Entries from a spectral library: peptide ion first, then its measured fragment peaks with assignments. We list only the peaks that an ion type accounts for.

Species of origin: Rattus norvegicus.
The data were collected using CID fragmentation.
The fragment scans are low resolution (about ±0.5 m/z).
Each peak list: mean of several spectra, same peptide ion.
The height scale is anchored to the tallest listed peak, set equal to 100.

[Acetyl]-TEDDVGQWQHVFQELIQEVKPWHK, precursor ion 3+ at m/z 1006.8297
567.40  36 "y4" | 806.70  24 "y19+++ or b13++" | 839.70  62 "y20+++" | 871.70  77 "b14++" | 878.20  38 "y21+++" | 923.50  24 "y7" |
928.10  28 "b15++" | 959.80  44 "y15++" | 973.50  24 "b8" | 984.30  44 "b16++" | 1034.50  25 "y8-NH3" | 1112.90  42 "b18++" |
1116.60  41 "y17++" | 1209.30  100 "y19++" | 1436.70  43 "b23++" | 1438.00  28 "y23++"
Probability correct: 99%

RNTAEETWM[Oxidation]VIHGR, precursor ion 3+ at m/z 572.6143
232.20  30 "y2" | 364.80  17 "y6++" | 369.30  75 "y3" | 370.40  17 "y3 13C" | 458.00  31 "y7++" | 482.40  100 "y4" |
483.50  23 "y4 13C" | 485.80  32 "b8-H2O++" | 508.50  30 "y8++" | 559.30  57 "b9-H2O++" | 581.50  19 "y5" | 617.90  20 "b10++" |
701.30  36 "b6" | 728.50  63 "y6" | 729.50  27 "y6 13C" | 743.10  46 "b12++" | 802.30  57 "b7" | 988.50  20 "b8" |
989.40  15 "b8 13C"
Probability correct: 99%

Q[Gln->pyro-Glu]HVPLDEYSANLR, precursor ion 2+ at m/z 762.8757
221.10  3 "a2" | 249.10  18 "b2" | 320.20  3 "a3" | 348.10  24 "b3" | 473.30  3 "y4" | 558.30  3 "b5" |
560.30  8 "y5" | 589.50  9 "y10++" | 639.00  11 "y11++" | 673.30  6 "b6" | 723.40  10 "y6" | 724.40  3 "y6 13C" |
802.30  4 "b7" | 852.40  12 "y7" | 853.50  4 "y7 13C" | 965.30  4 "b8" | 966.30  3 "b8 13C" | 967.40  11 "y8" |
968.50  5 "y8 13C" | 1160.60  3 "y10-NH3" | 1177.50  100 "y10" | 1178.50  47 "y10 13C" | 1276.60  3 "y11"
Probability correct: 99%